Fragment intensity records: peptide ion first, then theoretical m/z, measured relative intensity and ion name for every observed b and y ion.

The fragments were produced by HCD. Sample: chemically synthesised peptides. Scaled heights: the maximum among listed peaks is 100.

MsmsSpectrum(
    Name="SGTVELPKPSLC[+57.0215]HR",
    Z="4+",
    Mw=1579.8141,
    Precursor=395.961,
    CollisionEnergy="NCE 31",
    mzs=[145.06,156.59,175.12,236.61,246.11,257.13,312.18,332.18,336.67,385.19,449.24,455.26,472.21,474.22,497.77,498.77,554.31,555.31,585.29,618.83,668.36,672.32,769.38,897.47,994.53,996.54],
    intensities=[11,1,18,1,4,2,9,3,1,32,10,1,15,1,26,6,11,3,6,13,4,14,100,6,12,3],
    annotation=["b2","y2^2","y1","y3^2","b3","y6^3","y2","y8^3","y5^2","y6^2","y7^2","b9^2","y3","b5","y8^2","b10^2","y9^2","b11^2","y4","y10^2","y11^2","y5","y6","y7","y8","b10"]
)

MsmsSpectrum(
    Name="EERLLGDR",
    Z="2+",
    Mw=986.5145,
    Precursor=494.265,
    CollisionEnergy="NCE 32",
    mzs=[175.12,347.17,365.22,415.19,429.74,460.25,573.34,813.41],
    intensities=[100,31,31,6,88,25,25,44],
    annotation=["y1","y3","y6^2","b3","y7^2","y4","y5","b7"]
)

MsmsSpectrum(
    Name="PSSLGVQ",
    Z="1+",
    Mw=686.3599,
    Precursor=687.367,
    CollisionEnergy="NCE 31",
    mzs=[147.08,185.09,246.14,272.12,303.17,385.21,416.25,442.23,541.30],
    intensities=[69,35,24,84,32,50,32,100,93],
    annotation=["y1","b2","y2","b3","y3","b4","y4","b5","b6"]
)

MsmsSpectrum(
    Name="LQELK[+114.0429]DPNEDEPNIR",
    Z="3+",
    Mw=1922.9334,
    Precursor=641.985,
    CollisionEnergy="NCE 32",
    mzs=[175.12,242.15,250.15,288.20,371.19,402.25,484.28,499.30,542.26,599.77,628.34,720.84,743.37,777.38,841.44,872.41,986.45,1083.51,1198.53],
    intensities=[30,48,8,7,20,8,6,86,22,6,57,9,53,7,7,59,16,100,32],
    annotation=["y1","b2","y4^2","y2","b3","y3","b4","y4","y9^2","y10^2","y5","y11^2","y6","y12^2","b6","y7","y8","y9","y10"]
)

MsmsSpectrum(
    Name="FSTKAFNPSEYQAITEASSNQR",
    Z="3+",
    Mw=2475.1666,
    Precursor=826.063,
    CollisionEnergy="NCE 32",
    mzs=[175.12,235.11,303.18,417.22,447.23,464.25,504.25,535.29,555.27,591.28,636.80,662.32,682.36,700.83,736.35,791.36,792.37,796.40,892.41,980.48,1005.50,1076.53,1109.53,1204.59,1272.59,1367.66,1471.69,1496.70],
    intensities=[11,5,5,6,2,2,15,6,4,35,2,49,10,2,9,40,10,25,100,3,41,37,21,8,5,4,5,2],
    annotation=["y1","b2","y2","y3","b8^2","b4","y4","b5","b10^2","y5","b11^2","y6","b6","b12^2","b13^2","y7","y14^2","b7","y8","b9","y9","y10","b10","y11","b11","y12","b13","y13"]
)

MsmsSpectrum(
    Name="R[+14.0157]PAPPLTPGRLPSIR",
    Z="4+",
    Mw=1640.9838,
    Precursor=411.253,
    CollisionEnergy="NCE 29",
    mzs=[175.12,218.64,267.16,268.18,299.19,339.21,374.23,399.75,436.27,448.28,472.29,498.80,533.32,555.34,585.37,603.87,646.40,747.45],
    intensities=[10,24,6,12,17,71,2,8,11,100,6,33,1,14,4,27,19,1],
    annotation=["y1","b4^2","b5^2","b2","y8^3","b3","b7^2","y7^2","b4","y8^2","y4","y9^2","b5","y10^2","y5","y11^2","b6","b7"]
)

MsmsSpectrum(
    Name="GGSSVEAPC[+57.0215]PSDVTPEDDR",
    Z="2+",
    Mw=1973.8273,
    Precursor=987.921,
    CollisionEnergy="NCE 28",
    mzs=[175.12,289.11,290.15,388.18,405.17,517.23,534.22,588.26,631.27,645.77,685.32,694.29,729.81,732.32,794.33,831.38,843.87,845.35,887.38,946.41,1029.43,1033.44,1130.50,1144.46,1243.53,1290.53,1344.57,1387.58,1458.62,1587.66],
    intensities=[4,2,9,6,4,8,3,32,47,2,3,28,21,24,5,8,2,13,2,5,2,2,40,2,7,6,10,100,18,7],
    annotation=["y1","b4","y2","b5","y3","b6","y4","b7","y5","y11^2","b8","y12^2","y13^2","y6","y14^2","y7","y15^2","b9","y16^2","y8","b11","y9","y10","b12","b13","y11","b14","y12","y13","y14"]
)

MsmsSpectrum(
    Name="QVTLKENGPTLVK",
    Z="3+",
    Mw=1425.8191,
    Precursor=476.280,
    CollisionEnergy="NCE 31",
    mzs=[147.11,228.13,246.18,279.19,307.70,329.18,359.27,407.23,460.31,493.29,549.83,557.37,600.35,614.39,640.86,649.89,699.40,728.43,857.47,985.57],
    intensities=[100,14,42,27,5,3,17,8,25,81,33,53,78,41,2,11,3,33,42,25],
    annotation=["y1","b2","y2","y5^2","y6^2","b3","y3","b7^2","y4","y9^2","y10^2","y5","y11^2","y6","b12^2","y12^2","b6","y7","y8","y9"]
)

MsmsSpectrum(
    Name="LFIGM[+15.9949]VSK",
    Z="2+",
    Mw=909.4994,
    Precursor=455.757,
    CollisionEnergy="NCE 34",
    mzs=[147.11,234.14,261.16,325.68,333.21,399.21,480.25,537.27,650.35,797.42],
    intensities=[14,28,44,2,19,2,7,78,100,33],
    annotation=["y1","y2","b2","y6^2","y3","y7^2","y4","y5","y6","y7"]
)

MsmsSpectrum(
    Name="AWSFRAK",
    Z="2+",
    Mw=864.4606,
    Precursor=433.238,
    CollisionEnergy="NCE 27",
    mzs=[147.11,258.12,304.68,374.25,397.72,521.32,608.35,648.33,794.43],
    intensities=[2,24,2,1,18,9,100,1,3],
    annotation=["y1","b2","y5^2","y3","y6^2","y4","y5","b5","y6"]
)

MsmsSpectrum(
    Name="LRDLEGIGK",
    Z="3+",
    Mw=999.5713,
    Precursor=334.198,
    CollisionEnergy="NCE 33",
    mzs=[147.11,159.11,193.11,204.13,270.19,317.22,374.24,385.22,498.30,503.28,627.35,684.37],
    intensities=[22,2,10,77,11,9,25,100,25,4,6,8],
    annotation=["y1","y3^2","b3^2","y2","b2","y3","y4","b3","b4","y5","b5","b6"]
)